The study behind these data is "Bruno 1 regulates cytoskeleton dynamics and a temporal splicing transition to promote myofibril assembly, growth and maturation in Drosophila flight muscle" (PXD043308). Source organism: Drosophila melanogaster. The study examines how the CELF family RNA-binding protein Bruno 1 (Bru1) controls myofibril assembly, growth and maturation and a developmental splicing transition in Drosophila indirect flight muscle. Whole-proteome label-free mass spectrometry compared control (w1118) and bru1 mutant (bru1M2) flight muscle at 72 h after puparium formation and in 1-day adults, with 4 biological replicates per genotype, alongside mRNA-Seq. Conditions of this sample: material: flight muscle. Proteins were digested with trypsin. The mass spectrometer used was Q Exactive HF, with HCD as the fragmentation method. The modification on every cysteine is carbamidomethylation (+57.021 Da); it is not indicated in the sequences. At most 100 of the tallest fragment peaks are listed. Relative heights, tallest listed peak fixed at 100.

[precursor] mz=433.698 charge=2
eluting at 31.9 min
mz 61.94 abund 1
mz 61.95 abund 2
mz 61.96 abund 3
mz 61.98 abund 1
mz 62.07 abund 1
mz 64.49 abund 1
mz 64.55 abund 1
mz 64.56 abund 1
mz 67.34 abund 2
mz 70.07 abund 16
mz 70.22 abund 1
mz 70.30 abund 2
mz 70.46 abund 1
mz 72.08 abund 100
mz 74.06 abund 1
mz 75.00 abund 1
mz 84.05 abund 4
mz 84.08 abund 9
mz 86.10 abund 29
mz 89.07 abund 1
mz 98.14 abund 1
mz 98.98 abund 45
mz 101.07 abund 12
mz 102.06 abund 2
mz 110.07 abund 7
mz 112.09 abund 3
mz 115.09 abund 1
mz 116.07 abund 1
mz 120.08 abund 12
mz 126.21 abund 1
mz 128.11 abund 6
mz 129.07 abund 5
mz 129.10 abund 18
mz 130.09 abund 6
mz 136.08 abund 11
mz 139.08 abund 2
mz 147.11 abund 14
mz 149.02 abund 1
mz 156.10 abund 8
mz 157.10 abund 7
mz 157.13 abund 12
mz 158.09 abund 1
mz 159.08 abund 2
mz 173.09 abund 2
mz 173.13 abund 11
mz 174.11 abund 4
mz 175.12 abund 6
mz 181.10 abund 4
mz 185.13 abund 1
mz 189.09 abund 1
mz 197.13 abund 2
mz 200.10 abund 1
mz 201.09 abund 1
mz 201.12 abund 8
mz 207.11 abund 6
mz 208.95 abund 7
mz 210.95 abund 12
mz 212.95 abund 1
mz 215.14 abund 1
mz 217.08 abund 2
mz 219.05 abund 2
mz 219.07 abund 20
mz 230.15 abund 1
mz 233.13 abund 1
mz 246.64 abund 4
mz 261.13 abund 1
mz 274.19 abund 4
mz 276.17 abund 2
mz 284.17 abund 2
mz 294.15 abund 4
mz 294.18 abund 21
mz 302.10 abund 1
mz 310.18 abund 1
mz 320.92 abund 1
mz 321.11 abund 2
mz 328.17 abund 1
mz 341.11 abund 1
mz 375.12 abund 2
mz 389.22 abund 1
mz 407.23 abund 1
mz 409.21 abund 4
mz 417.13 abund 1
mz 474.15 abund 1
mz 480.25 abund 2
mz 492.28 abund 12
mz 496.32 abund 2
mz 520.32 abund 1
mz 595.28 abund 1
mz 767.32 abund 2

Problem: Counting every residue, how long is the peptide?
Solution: Its length is 8 residues.

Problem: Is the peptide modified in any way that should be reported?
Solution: No modifications to list.

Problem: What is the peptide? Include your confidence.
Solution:
1. VGDDADFK (99%)

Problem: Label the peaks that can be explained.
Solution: Imm-V (72.08), Imm-K-NH3 (84.08), Imm-F (120.08), a2 (129.10), y1-NH3 (130.09), y1 (147.11), b2 (157.10), y2-H2O (276.17), y2 (294.18), int. DDA (302.10), y3 (409.21), int. DDAD (417.13), y4 (480.25), y5 (595.28), y7 (767.32)

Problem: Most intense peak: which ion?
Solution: The ion observed at m/z 72.08 is Imm-V. It represents the immonium ion of valine.

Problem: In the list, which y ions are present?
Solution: y1, y2, y3, y4, y5 and y7.